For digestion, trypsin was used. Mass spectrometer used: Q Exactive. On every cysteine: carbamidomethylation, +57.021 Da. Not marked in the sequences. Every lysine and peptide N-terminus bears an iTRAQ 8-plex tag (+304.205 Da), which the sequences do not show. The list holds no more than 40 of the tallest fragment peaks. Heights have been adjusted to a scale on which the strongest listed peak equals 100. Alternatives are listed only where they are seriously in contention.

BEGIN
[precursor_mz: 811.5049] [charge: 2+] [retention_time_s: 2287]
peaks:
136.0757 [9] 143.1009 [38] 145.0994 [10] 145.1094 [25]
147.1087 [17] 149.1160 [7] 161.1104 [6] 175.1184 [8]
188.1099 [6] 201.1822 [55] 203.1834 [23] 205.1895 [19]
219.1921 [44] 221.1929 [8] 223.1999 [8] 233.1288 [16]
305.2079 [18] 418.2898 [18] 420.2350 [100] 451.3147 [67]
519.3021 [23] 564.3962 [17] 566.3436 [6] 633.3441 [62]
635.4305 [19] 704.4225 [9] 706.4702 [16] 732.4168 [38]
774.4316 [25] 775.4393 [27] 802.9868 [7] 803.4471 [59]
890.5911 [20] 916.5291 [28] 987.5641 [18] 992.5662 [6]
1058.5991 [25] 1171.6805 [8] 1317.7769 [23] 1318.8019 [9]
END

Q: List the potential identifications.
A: DVNVAIAAIK [near certain]

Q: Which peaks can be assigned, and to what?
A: 305.2079 [whole tag] | 420.2350 [b1] | 451.3147 [y1] | 519.3021 [b2] | 564.3962 [y2] | 633.3441 [b3] | 635.4305 [y3] | 706.4702 [y4] | 732.4168 [b4] | 802.9868 [parent-NH3^2] | 803.4471 [b5] | 890.5911 [y6] | 916.5291 [b6] | 987.5641 [b7] | 1058.5991 [b8] | 1171.6805 [b9]

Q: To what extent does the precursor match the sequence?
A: With a calculated m/z of 811.5085, the error comes to -4.4 ppm.

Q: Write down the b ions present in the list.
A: b1, b2, b3, b4, b5, b6, b7, b8 and b9.